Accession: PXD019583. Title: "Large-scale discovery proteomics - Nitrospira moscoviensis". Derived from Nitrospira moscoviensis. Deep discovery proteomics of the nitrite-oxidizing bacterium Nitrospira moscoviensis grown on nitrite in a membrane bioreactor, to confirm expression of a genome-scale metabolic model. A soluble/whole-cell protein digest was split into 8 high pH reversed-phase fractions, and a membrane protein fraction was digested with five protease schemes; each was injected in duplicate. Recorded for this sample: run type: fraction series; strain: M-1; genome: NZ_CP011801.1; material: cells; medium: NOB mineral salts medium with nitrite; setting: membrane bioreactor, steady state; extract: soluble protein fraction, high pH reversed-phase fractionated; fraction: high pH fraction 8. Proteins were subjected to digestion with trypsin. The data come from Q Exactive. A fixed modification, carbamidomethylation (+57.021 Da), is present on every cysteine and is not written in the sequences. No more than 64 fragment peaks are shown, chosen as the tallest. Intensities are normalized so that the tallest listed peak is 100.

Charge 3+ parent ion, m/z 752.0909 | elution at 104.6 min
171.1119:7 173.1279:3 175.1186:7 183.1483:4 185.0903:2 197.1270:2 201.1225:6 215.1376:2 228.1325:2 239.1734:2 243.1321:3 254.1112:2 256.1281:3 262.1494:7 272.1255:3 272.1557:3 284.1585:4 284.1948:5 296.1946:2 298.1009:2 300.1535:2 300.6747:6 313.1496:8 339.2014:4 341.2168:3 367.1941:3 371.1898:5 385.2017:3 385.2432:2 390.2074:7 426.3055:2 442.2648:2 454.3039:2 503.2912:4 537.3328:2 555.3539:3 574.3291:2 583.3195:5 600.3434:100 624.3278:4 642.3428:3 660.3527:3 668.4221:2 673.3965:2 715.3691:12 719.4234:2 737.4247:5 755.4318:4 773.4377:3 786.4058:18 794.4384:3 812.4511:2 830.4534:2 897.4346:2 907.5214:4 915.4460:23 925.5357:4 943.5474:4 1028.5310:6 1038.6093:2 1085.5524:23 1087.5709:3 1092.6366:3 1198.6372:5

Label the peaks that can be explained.
int. GL = 171.1119, a2 = 173.1279, y1 = 175.1186, b2 = 201.1225, int. IE-CO = 215.1376, int. IE = 243.1321, y2 = 262.1494, b3-H2O = 284.1585, int. GLL = 284.1948, int. GIE = 300.1535, y5²⁺ = 300.6747, int. PIQ = 339.2014, int. GLLG = 341.2168, int. GIEA = 371.1898, b4-H2O = 385.2017, int. TGLL = 385.2432, y3 = 390.2074, y4 = 503.2912, y5-NH3 = 583.3195, y5 = 600.3434, b7-H2O = 642.3428, b7 = 660.3527, y6 = 715.3691, b8-H2O = 755.4318, b8 = 773.4377, y7 = 786.4058, y8-H2O = 897.4346, y8 = 915.4460, b10-H2O = 925.5357, b10 = 943.5474, y9 = 1028.5310, b11-H2O = 1038.6093, y10 = 1085.5524, y11 = 1198.6372

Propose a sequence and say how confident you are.
1) ISTTVTGLLGLLGIEADPIQSR | confident, 98%

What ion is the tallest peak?
At m/z 600.3434 the ion is y5, which denotes the last 5 residues (PIQSR), charge 1+.

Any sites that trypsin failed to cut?
Zero missed sites.